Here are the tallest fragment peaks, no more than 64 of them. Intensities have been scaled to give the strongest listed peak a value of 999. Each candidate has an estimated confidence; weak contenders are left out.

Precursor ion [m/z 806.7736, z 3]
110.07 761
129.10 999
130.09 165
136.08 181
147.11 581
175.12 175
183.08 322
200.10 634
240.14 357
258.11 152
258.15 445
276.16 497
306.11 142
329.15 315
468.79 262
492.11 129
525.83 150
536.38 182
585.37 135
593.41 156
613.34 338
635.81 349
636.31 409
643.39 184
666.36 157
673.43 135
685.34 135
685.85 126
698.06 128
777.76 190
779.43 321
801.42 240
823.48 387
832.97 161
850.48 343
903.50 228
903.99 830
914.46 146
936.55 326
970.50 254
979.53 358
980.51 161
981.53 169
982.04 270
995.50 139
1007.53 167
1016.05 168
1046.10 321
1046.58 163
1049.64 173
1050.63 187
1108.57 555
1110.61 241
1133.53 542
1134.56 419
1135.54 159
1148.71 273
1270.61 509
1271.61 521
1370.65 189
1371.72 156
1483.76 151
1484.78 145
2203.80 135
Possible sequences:
1. AQEKGVPLILVHYDTYTTIEK, 99%
Formula: C111H176N26O34
Intensity explained: 55%
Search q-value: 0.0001
From protein: DRTGG domain-containing protein (SAMN02745219_01242, A0A1M6EMC6)
Residues: 292-312
Neutral mass: 2417.299 Da
Order not shown by the fragments: A1-Q2, G5-V6, P7-L8, D14-T15, Y16-I19
Matched peaks:
- 129.10: y1-H2O
- 110.07: imm(H)
- 200.10: b2
- 147.11: y1
- 1133.53: y9
- 1271.61: y10 iso1
- 1270.61: y10
- 276.16: y2
- 258.15: y2-H2O
- 636.31: y10++ iso1
- 823.48: b8
- 635.81: y10++
- 613.34: b6
- 936.55: b9
- 183.08: b2-NH3
- 329.15: b3
- 1148.71: b11
- 468.79: b9++
- 970.50: y8
- 903.50: y15++
- 643.39: b12++
- 136.08: imm(Y)
- 1049.64: b10
- 981.53: y17++
- 130.09: y1-NH3
- 832.97: b15++
- 685.34: y11++

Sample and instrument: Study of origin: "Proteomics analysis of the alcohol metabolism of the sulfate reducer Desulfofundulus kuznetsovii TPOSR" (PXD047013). Organism(s): Desulfofundulus sp. TPOSR. The digesting enzyme was trypsin. MS/MS on Orbitrap Exploris 480, fragmentation by HCD.